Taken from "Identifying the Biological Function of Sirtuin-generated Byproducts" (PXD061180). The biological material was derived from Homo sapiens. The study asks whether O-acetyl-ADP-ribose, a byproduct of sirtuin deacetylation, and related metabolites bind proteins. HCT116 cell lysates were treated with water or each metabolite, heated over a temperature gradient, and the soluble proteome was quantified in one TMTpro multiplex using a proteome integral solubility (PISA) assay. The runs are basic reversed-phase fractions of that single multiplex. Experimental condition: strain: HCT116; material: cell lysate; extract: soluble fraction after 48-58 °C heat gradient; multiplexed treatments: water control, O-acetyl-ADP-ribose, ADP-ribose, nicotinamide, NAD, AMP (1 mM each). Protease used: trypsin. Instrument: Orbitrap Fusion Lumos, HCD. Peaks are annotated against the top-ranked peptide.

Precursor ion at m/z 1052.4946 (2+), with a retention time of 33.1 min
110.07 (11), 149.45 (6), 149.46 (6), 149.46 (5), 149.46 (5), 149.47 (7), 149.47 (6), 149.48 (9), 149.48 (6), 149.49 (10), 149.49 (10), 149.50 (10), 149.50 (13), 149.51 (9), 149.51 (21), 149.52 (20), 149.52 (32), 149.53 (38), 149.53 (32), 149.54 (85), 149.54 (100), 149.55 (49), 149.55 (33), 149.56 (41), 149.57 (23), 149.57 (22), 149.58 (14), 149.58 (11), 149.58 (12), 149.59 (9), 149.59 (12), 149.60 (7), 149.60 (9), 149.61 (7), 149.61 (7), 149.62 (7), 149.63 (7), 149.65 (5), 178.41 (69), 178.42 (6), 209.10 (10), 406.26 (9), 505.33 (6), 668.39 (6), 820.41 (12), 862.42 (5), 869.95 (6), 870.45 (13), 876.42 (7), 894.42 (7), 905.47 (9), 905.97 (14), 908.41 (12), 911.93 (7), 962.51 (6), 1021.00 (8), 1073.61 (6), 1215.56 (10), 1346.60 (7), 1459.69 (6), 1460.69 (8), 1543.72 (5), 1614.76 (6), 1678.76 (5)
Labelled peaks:
mz,ion
406.26,b1 +[TMTpro]-T
505.33,b2 +V
668.39,b3 +Y
1215.56,b9
1346.60,b10 +M
1459.69,b11 +L
110.07,imm(H)
1460.69,b11 isotope
Candidates:
1. [TMTpro]-TVYGGGC[Carbamidomethyl]SEMLM[Oxidation]AHAVT: 0.45